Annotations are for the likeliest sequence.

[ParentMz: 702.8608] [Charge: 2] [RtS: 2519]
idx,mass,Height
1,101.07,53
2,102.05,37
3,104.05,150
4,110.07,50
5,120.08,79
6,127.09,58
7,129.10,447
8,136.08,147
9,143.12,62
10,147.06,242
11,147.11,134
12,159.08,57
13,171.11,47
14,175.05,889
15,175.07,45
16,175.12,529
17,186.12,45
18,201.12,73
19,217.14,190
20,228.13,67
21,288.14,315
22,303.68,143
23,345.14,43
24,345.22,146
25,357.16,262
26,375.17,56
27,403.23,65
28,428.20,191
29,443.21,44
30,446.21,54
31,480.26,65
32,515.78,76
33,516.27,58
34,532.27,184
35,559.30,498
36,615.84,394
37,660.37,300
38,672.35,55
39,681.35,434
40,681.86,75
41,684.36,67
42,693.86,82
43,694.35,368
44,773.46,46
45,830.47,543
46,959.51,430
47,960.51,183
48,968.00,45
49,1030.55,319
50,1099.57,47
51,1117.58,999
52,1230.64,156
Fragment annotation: 175.12 is y1 +R, 403.23 is y3 +ID, 532.27 is y4 +E, 660.37 is y5 +K, 773.46 is y6 +L, 830.47 is y7 +G, 959.51 is y8 +E, 480.26 is y8++, 1030.55 is y9 +A, 515.78 is y9++, 1117.58 is y10 +S, 559.30 is y10++, 615.84 is y11++ +I, 175.05 is b1 +(+43.01)-M, 288.14 is b2 +I, 375.17 is b3 +S, 446.21 is b4 +A, 1099.57 is y10-H2O, 357.16 is b3-H2O, 428.20 is b4-H2O, 147.06 is a1, 693.86 is precursor-H2O++, 694.35 is precursor-NH3++, 143.12 is int(GL-CO), 159.08 is int(SA), 171.11 is int(GL), 201.12 is int(IS), 345.14 is int(SAEG), 102.05 is E immonium, 104.05 is M immonium
Peptide: (+43.01)-MISAEGLKEIDR 0.90
PTMs: carbamylation on the N-terminus; Calculated mass: 1403.7079 Da; Precursor error: -0.6 ppm; Cleavages seen: 10 of 11; Observed mass: 1403.707 Da; Residues whose order the peaks leave open: I10-D11

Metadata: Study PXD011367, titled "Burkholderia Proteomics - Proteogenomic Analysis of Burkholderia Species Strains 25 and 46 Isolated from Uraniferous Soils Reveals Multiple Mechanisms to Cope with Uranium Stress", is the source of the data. The sample comes from Burkholderia sp. H5.7(2011). Digestion was done with trypsin. Which instrument? Q Exactive.